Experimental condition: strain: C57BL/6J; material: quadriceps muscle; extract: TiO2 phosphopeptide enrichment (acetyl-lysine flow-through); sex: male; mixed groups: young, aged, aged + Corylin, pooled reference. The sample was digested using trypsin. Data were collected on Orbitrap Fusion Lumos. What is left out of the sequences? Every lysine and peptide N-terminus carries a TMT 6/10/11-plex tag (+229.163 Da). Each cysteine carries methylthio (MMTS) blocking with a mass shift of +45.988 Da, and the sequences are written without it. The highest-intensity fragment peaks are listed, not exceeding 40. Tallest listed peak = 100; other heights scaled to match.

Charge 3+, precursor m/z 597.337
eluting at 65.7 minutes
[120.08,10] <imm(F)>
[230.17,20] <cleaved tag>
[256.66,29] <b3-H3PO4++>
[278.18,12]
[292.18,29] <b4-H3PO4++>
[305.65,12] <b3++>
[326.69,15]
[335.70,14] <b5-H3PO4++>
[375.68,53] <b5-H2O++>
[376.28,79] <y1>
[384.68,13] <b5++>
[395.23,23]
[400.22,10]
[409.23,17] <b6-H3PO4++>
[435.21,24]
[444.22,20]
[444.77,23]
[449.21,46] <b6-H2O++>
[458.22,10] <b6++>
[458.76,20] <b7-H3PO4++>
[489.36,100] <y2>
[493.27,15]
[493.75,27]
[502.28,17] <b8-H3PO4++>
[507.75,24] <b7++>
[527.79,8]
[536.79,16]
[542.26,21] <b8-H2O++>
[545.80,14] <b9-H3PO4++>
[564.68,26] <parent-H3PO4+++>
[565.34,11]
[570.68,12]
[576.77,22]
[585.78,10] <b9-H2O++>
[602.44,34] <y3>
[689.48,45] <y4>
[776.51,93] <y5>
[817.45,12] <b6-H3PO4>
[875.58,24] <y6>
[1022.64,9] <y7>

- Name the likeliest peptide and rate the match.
  RGS(ph)ASFVSSLLK - high

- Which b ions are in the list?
  b3, b5, b6 and b7.

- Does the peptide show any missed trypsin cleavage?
  1, located after R1.

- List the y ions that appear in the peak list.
  y1, y2, y3, y4, y5, y6 and y7.

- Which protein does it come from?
  CDKN2A-interacting protein (Cdkn2aip, Q8BI72), residues 232 to 243.